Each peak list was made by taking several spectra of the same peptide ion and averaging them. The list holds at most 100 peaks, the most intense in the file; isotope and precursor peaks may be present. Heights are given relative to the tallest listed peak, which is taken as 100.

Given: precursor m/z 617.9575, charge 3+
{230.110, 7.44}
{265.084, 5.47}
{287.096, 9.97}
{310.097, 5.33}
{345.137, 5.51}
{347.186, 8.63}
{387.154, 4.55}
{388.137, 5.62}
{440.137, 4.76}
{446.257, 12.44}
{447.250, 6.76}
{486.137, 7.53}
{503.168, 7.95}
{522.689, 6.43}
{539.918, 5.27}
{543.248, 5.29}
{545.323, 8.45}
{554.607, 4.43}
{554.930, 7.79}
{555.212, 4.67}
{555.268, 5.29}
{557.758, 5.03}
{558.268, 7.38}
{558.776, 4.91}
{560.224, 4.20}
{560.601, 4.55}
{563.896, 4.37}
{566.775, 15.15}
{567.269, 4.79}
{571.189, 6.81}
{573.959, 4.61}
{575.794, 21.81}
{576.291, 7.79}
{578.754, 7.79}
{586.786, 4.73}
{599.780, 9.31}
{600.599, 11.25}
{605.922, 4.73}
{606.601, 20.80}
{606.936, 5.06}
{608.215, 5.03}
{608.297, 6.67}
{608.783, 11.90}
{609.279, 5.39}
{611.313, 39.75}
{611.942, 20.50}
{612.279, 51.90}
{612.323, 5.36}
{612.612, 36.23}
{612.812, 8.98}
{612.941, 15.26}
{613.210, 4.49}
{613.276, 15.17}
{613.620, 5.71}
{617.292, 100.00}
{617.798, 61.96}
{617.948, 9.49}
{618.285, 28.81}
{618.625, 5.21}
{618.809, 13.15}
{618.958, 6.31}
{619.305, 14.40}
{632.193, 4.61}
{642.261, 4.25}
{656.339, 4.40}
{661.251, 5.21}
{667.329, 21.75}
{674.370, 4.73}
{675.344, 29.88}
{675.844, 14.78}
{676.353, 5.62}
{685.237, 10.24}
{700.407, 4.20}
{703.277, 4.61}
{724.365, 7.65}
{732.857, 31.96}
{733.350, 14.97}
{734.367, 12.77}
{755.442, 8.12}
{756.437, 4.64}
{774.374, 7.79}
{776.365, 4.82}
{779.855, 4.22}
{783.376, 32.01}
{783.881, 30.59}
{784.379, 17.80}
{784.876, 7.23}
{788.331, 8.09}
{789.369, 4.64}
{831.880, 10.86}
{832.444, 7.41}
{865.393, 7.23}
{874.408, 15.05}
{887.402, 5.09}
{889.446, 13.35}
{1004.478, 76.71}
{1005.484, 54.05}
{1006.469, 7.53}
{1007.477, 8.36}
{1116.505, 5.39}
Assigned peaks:
755.442 y8
575.794 y12(2+)
611.313 y13(2+)
675.344 y14(2+)
732.857 y15(2+)
783.376 y16(2+)
560.601 y17(3+)
287.096 b3
388.137 b4
503.168 b5
774.374 y16-18(2+)
831.880 y17-17(2+)
486.137 b5-17
613.210 b6-18
685.237 b7-17
611.942 precursor-18(3+)
612.279 precursor-17(3+)
617.948 precursor(3+)
345.137 internal TDQ
576.291 y12(2+) iso1
612.612 precursor-17(3+) iso1
612.941 precursor-17(3+) iso2
613.276 precursor-17(3+) iso3
675.844 y14(2+) iso1
676.353 y14(2+) iso2
733.350 y15(2+) iso1
756.437 y8 iso1
783.881 y16(2+) iso1
784.379 y16(2+) iso2
784.876 y16(2+) iso3
Assignment: DGNTDQAGNSHGPLVQGGK - 0.90
PTMs: none
Monoisotopic mass: 1850.8507 Da
Share of listed intensity explained: 38%
Order not fixed by the main ion series: D1-G2, G8-H11, G12-K19

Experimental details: Taxonomy: Zea mays. Fragmentation technique: CID.